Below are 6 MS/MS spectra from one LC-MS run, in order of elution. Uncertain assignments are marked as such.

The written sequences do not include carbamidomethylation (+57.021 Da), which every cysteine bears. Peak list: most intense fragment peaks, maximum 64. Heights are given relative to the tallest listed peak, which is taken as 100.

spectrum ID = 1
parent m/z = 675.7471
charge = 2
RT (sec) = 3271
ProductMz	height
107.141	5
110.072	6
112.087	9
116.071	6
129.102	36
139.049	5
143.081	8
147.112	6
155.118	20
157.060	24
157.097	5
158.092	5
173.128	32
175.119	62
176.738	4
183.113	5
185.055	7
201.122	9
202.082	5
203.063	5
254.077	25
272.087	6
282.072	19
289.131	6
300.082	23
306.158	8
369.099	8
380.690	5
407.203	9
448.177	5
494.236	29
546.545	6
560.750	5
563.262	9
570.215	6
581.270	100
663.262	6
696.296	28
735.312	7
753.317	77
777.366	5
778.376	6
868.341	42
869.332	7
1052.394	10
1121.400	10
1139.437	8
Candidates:
1) LSS(+79.97)DDGDSSTMR	0.90
2) LS(+79.97)SDDGDSSTMR	0.10
The fragments leave the site open.
Calculated monoisotopic mass: 1349.4806 Da | Error: -0.7 ppm | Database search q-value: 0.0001
Fragment ions, taking the likeliest candidate: y1 175.119 | y2 306.158 | y3 407.203 | y4 494.236 | y5 581.270 | y6 696.296 | y7 753.317 | y8 868.341 | b2 201.122 | y1-NH3 158.092 | y2-NH3 289.131 | y5-H2O 563.262 | y7-H2O 735.312 | y10-H3PO4 1052.394 | y11-H3PO4++ 570.215 | b2-H2O 183.113 | a2 173.128 | int DS-H2O 185.055 | int DS 203.063 | immonium R-NH3 112.087

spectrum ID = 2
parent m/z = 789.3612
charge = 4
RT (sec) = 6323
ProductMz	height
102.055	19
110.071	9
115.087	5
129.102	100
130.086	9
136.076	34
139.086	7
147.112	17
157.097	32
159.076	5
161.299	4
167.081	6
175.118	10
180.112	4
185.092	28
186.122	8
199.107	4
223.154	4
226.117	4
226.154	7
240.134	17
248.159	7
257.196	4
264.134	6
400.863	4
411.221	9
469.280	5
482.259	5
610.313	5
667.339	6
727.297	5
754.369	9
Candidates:
1) SPVGKS(+79.97)PPSTGSTYGSSQKEESAASGGAAYTK	0.35
2) SPVGKSPPSTGSTYGSSQKEES(+79.97)AASGGAAYTK	0.10
3) SPVGKSPPSTGSTYGSS(+79.97)QKEESAASGGAAYTK	0.10
4) SPVGKSPPSTGSTYGS(+79.97)SQKEESAASGGAAYTK	0.05
The fragments leave the site open.
Fragment ions, taking the likeliest candidate: y1 147.112 | y2 248.159 | y3 411.221 | y4 482.259 | y6 610.313 | y7 667.339 | y8 754.369 | b2 185.092 | b5 469.280 | y1-H2O 129.102 | y1-NH3 130.086 | b2-H2O 167.081 | a2 157.097 | int TG 159.076 | int GK 186.122 | immonium E 102.055 | immonium Y 136.076

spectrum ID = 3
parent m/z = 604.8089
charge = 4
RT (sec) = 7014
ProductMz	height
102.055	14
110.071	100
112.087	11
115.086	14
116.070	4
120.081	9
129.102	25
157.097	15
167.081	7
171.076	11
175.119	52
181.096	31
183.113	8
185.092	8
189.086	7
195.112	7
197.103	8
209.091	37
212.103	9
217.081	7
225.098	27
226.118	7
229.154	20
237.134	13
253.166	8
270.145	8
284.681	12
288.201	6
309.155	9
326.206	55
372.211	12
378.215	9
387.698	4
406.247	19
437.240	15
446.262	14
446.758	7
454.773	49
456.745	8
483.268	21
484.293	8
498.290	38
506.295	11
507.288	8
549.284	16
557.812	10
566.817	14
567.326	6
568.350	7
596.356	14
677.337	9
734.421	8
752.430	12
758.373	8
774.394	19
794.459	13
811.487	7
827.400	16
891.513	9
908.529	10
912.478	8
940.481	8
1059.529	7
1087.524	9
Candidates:
1) LS(+79.97)RGSISSTSEVHSPPNVGLRR	0.45
2) LSRGS(+79.97)ISSTSEVHSPPNVGLRR	0.25
3) LSRGSIS(+79.97)STSEVHSPPNVGLRR	0.05
4) LSRGSISS(+79.97)TSEVHSPPNVGLRR	0.05
The fragments leave the site open.
Fragment ions, taking the likeliest candidate: y1 175.119 | y7 811.487 | y7++ 406.247 | y8++ 454.773 | y9++ 498.290 | y10++ 566.817 | y10+++ 378.215 | y4-NH3 484.293 | y7-NH3 794.459 | y8-NH3 891.513 | y8-NH3++ 446.262 | y10-H2O++ 557.812 | b2-H3PO4 183.113 | b6-H3PO4 596.356 | b11-H3PO4 1087.524 | int VG-CO 129.102 | int VG 157.097 | int SP-H2O 167.081 | int ST-H2O 171.076 | int SP 185.092 | int ST 189.086 | int PP 195.112 | int HS-CO 197.103 | int PN 212.103 | int SE 217.081 | int HS 225.098 | int VH 237.134 | int PPN 309.155 | immonium E 102.055 | immonium H 110.071 | immonium R-NH3 112.087

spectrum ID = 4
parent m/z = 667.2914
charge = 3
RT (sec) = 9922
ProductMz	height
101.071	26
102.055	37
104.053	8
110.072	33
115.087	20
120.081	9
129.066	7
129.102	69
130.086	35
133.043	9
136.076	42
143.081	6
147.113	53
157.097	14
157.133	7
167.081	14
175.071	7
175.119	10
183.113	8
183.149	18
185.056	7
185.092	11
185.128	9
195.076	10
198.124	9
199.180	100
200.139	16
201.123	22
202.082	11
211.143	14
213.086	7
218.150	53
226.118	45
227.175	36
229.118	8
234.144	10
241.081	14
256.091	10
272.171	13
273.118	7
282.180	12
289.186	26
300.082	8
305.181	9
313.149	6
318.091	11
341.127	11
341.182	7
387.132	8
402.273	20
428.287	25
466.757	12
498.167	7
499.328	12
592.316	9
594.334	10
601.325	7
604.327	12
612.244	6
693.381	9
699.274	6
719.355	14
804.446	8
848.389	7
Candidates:
1) LLS(+79.97)PQMSGEEEDSDLAAK	0.55
2) LLSPQMS(+79.97)GEEEDSDLAAK	0.35
The fragments leave the site open.
Fragment ions, taking the likeliest candidate: y1 147.113 | y2 218.150 | y3 289.186 | y4 402.273 | y6 604.327 | y7 719.355 | b2 227.175 | y1-H2O 129.102 | y1-NH3 130.086 | y2-H2O 200.139 | y2-NH3 201.123 | a2 199.180 | int DSD-H2O 300.082 | int DSD 318.091 | immonium Q 101.071 | immonium E 102.055 | immonium M 104.053

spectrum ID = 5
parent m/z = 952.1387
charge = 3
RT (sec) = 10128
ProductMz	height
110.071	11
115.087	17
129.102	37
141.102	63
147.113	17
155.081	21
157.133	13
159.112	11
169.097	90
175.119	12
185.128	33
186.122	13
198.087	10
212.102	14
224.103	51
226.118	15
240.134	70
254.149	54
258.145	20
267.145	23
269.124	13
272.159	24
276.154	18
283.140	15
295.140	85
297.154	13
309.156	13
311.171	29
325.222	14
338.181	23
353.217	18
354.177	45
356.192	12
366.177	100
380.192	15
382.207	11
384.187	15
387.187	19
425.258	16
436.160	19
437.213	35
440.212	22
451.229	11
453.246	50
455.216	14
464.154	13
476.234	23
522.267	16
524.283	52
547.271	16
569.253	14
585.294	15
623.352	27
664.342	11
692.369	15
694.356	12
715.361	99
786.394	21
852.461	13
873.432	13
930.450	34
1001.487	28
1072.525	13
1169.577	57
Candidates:
1) LASVPAGGAVAVSAAPGS(+79.97)AAPAAGSAPAAAEEK	0.45
2) LASVPAGGAVAVS(+79.97)AAPGSAAPAAGSAPAAAEEK	0.30
3) LAS(+79.97)VPAGGAVAVSAAPGSAAPAAGSAPAAAEEK	0.15
The fragments leave the site open.
Fragment ions, taking the likeliest candidate: y1 147.113 | y2 276.154 | y4 476.234 | y5 547.271 | y7 715.361 | y8 786.394 | y9 873.432 | y9++ 437.213 | y10 930.450 | y11 1001.487 | y12 1072.525 | y13 1169.577 | y13++ 585.294 | b2 185.128 | b3 272.159 | y1-H2O 129.102 | y2-H2O 258.145 | y3-H2O 387.187 | b3-H2O 254.149 | b4-H2O 353.217 | a2 157.133 | int PAG 226.118 | int AAP 240.134 | int PAGG 283.140 | int AAPG 297.154 | int AAPA 311.171 | int PAGGA 354.177 | int PAAGS 384.187 | int PAAAE 440.212 | int PAGGAV 453.246 | int PGS(+79.97)AA 464.154 | int PAAAEE 569.253

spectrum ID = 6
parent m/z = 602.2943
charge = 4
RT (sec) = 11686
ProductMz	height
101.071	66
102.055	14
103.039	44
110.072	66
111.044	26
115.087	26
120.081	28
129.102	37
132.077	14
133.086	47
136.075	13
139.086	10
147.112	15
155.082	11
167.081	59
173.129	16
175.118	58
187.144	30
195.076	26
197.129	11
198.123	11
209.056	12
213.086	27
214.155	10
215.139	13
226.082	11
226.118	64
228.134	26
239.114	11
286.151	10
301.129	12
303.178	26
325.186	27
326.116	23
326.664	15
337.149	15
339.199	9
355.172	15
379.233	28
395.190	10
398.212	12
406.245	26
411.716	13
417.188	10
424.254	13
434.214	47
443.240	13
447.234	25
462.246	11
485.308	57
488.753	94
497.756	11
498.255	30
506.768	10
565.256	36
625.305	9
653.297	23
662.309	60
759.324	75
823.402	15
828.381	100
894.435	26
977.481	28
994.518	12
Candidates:
1) QGAIYHGLATLLNQPS(+79.97)PMMQR	0.85
Calculated monoisotopic mass: 2405.1385 Da | Error: +4.0 ppm | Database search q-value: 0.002
Fragment ions: y1 175.118 | y2 303.178 | y3 434.214 | y4 565.256 | y5 662.309 | y16+++ 625.305 | b10++ 506.768 | y2-NH3 286.151 | y3-NH3 417.188 | y7-H3PO4 828.381 | b3-H2O 239.114 | b6-NH3 653.297 | b6-H2O++ 326.664 | b7-H2O++ 355.172 | b8-NH3 823.402 | b8-H2O++ 411.716 | b9-NH3 894.435 | b9-H2O++ 447.234 | b10-H2O 994.518 | b10-H2O++ 497.756 | b10-NH3++ 498.255 | a1 101.071 | int TL-CO 187.144 | int TL-H2O 197.129 | int QP-CO 198.123 | int TL 215.139 | int QP 226.118 | int LN 228.134 | int YH 301.129 | immonium H 110.072 | immonium Y 136.075

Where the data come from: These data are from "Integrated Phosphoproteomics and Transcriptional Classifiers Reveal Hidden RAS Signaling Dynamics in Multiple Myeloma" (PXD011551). The specimen is from Homo sapiens. Conditions of this sample: health: multiple myeloma; strain: MM.1S; extract: phosphopeptide enrichment (Fe3+-IMAC). Protease: trypsin. Instrument used: Q Exactive Plus. Fragmentation used: HCD.